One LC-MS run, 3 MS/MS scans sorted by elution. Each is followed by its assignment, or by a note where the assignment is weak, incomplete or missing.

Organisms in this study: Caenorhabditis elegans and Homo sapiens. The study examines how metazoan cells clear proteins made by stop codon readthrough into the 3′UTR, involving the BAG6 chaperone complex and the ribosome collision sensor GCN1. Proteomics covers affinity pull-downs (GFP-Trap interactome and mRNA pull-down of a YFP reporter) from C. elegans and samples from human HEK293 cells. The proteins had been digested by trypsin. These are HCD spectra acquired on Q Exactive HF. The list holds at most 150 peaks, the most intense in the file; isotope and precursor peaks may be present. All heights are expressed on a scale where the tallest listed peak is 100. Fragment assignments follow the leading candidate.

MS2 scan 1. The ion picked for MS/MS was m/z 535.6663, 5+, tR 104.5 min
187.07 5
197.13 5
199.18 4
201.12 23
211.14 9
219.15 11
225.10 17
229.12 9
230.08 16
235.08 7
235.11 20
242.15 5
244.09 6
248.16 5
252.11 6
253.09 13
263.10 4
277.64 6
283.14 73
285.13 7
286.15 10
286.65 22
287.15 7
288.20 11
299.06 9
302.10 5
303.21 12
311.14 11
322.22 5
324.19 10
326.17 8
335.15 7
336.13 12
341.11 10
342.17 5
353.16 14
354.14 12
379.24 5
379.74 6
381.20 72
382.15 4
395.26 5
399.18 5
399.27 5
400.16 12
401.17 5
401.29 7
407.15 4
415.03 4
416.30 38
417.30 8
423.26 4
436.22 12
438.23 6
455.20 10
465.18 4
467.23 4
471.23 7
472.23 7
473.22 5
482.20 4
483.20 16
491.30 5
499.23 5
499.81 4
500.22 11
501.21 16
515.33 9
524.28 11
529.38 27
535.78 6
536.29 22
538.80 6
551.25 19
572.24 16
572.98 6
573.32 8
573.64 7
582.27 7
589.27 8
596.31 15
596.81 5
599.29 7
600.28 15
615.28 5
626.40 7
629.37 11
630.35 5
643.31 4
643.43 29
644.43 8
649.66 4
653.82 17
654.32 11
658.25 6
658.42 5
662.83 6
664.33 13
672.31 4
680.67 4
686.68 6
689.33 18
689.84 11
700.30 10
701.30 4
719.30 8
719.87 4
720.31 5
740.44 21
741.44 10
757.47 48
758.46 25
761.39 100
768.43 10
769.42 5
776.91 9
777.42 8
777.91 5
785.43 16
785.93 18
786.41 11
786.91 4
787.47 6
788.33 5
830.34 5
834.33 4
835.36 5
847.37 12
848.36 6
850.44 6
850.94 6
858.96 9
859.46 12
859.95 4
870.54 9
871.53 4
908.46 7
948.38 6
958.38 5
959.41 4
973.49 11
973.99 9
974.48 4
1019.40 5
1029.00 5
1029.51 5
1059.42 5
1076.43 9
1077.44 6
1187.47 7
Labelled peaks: y(2) +RK at 303.21, y(3) +L at 416.30, y(4) +L at 529.38, y(5) +N at 643.43, y(5)^2+ at 322.22, y(6) +N at 757.47, y(6)^2+ at 379.24, y(8)^2+ +QI at 499.81, y(13)^2+ at 785.43, y(14)^2+ +F at 858.96, y(14)^3+ at 572.98, y(17)^2+ +GGD at 973.49, b(3) +TN[+0.9840]H at 354.14, b(4) +F at 501.21, b(5) +V at 600.28, b(9) at 958.38, y(3)-17 at 399.27, y(5)-17 at 626.40, y(6)-17 at 740.44, y(8)-17^2+ at 491.30, y(13)-17^2+ at 776.91, y(14)-17^2+ at 850.44, b(3)-18 at 336.13, b(4)-18 at 483.20, b(5)-18 at 582.27, b(15)-17^2+ at 830.34, a(4) at 473.22, internal GGD at 230.08, internal EGG at 244.09, internal INN at 342.17, internal N[+0.9840]HF at 400.16, internal N[+0.9840]HFV at 499.23, internal N[+0.9840]HF isotope at 401.17, y(3) isotope at 417.30, y(5) isotope at 644.43, y(13)-17^2+ isotope at 777.42, y(13)^2+ isotope at 785.93, y(14)-17^2+ isotope at 850.94, y(14)^2+ isotope at 859.46
Candidate peptides:
1. TN[+0.9840]HFVEGGDFGNREDQINNLLRK, probability 90%
Precursor mass error: +2.1 ppm
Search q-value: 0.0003
Order taken from the database: T1-H3, G7-D9, G11-D15, Q16-I17, R22-K23

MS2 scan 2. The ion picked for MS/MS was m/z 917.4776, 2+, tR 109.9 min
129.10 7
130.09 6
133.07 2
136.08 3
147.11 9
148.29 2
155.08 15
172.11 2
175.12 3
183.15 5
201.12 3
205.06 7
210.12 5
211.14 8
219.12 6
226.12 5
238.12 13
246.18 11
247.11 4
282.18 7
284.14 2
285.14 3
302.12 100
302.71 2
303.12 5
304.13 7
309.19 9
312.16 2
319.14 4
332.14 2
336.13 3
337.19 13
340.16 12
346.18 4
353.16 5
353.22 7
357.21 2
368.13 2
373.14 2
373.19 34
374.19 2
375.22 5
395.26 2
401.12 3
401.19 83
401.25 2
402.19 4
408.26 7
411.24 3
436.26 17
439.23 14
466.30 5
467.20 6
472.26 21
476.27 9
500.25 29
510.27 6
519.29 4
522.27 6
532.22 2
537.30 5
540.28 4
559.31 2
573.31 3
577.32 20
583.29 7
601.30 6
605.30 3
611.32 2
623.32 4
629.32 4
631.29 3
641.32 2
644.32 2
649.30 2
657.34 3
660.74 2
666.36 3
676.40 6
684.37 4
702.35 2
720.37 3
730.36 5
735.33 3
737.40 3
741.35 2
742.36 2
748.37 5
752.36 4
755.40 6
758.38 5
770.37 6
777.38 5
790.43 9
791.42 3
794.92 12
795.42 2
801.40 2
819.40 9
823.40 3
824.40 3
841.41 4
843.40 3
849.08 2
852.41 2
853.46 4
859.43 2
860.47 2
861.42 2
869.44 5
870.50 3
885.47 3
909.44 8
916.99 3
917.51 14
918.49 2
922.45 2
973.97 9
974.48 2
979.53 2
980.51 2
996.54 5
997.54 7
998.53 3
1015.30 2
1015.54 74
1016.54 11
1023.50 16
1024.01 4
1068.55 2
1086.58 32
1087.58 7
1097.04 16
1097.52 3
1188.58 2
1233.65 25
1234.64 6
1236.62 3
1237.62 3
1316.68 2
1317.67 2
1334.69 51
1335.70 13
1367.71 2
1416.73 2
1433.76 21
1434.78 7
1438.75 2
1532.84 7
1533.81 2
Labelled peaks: y(1) +K at 147.11, y(2) +V at 246.18, y(3) +E at 375.22, y(4) +T at 476.27, y(5) +T at 577.32, y(7) +NV at 790.43, y(9) +PQ at 1015.54, y(10) +A at 1086.58, y(11) +F at 1233.65, y(12) +T at 1334.69, y(13) +V at 1433.76, y(14) +V at 1532.84, b(2) +PG at 155.08, b(3) +M[+15.9949] at 302.12, b(4) +V at 401.19, b(5) +V at 500.25, b(6) +T at 601.30, b(7) +F at 748.37, b(8) +A at 819.40, y(1)-18 at 129.10, y(1)-17 at 130.09, y(3)-18 at 357.21, y(5)-18 at 559.31, y(9)-18 at 997.54, y(9)-17 at 998.53, y(12)-18 at 1316.68, y(12)-17 at 1317.67, y(13)-17 at 1416.73, b(3)-64 at 238.12, b(4)-64 at 337.19, b(5)-64 at 436.26, b(6)-64 at 537.30, b(6)-18 at 583.29, b(7)-64 at 684.37, b(7)-18 at 730.36, b(8)-64 at 755.40, b(8)-18 at 801.40, a(4) at 373.19, a(5) at 472.26, a(7) at 720.37, a(8) at 791.42, prec-64^2+ at 885.47, internal VT at 201.12, internal GM[+15.9949] at 205.06, internal M[+15.9949]V-28 at 219.12, internal PQ at 226.12, internal M[+15.9949]V at 247.11, internal GM[+15.9949]V at 304.13, internal PQN at 340.16, internal M[+15.9949]VV at 346.18, internal PQNV at 439.23, internal PQNVT at 540.28, internal PQNVTT at 641.32, b(3) isotope at 303.12, a(4) isotope at 374.19, b(4) isotope at 402.19, y(9) isotope at 1016.54, y(10) isotope at 1087.58, y(12) isotope at 1335.70
Candidate peptides:
1. PGM[+15.9949]VVTFAPQNVTTEVK, probability 85%
2. P[+15.9949]GMVVTFAPQNVTTEVK, probability 10%
Same sequence; the site is what is uncertain.
Precursor mass error: +3.5 ppm
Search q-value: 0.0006
Order taken from the database: P1-G2, P9-Q10, N11-V12

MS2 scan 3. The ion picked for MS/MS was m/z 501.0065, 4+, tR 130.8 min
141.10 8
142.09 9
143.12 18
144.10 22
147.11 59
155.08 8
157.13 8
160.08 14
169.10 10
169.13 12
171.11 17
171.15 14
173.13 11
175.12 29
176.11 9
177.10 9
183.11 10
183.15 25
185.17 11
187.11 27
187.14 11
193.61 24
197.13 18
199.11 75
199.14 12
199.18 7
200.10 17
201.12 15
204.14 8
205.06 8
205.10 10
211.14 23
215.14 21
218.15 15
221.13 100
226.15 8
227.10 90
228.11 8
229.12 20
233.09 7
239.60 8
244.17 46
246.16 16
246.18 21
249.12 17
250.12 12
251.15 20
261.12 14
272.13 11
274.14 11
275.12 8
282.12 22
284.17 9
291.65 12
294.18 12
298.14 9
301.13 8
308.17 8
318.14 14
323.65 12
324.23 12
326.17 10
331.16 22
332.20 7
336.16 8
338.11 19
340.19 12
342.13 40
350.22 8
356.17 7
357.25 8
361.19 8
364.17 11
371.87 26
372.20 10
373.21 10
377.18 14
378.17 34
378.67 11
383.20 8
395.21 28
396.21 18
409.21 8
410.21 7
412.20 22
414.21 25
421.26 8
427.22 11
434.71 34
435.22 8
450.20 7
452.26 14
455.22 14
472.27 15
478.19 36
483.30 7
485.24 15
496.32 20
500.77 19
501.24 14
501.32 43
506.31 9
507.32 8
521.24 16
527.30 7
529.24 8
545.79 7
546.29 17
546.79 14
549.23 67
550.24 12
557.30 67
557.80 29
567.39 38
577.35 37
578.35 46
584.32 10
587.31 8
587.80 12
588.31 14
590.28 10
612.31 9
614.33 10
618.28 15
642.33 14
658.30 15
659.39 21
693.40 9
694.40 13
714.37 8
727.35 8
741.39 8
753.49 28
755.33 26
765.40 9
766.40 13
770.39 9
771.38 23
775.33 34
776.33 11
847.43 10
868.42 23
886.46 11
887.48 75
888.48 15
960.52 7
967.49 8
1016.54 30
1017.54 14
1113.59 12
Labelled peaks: y(1) +K at 147.11, y(2) +V at 246.18, y(4) +HL at 496.32, y(5) +Y at 659.39, y(8) +EDL at 1016.54, y(9) +P at 1113.59, y(9)^2+ at 557.30, y(9)^3+ at 371.87, b(2) +SK[+58.0055] at 274.14, b(3) +G at 331.16, b(4) +M[+15.9949] at 478.19, b(4)^2+ at 239.60, b(5) +A at 549.23, b(5)^2+ at 275.12, b(6)^2+ +P at 323.65, b(7) +E at 775.33, b(5)-64 at 485.24, a(4) at 450.20, a(5) at 521.24, internal APE at 298.14, internal PEL at 340.19, internal PED at 342.13, internal HLV at 350.22, internal LYH at 414.21, internal LPED at 455.22, internal LYHL at 527.30, internal DLYH at 529.24, internal PEDLY at 618.28, y(9)^3+ isotope at 372.20, b(5) isotope at 550.24, y(9)^2+ isotope at 557.80, b(7) isotope at 776.33, y(8) isotope at 1017.54
Candidate peptides:
1. SK[+58.0055]GM[+15.9949]APELPEDLYHLVK, probability 70%
2. other, probability 30%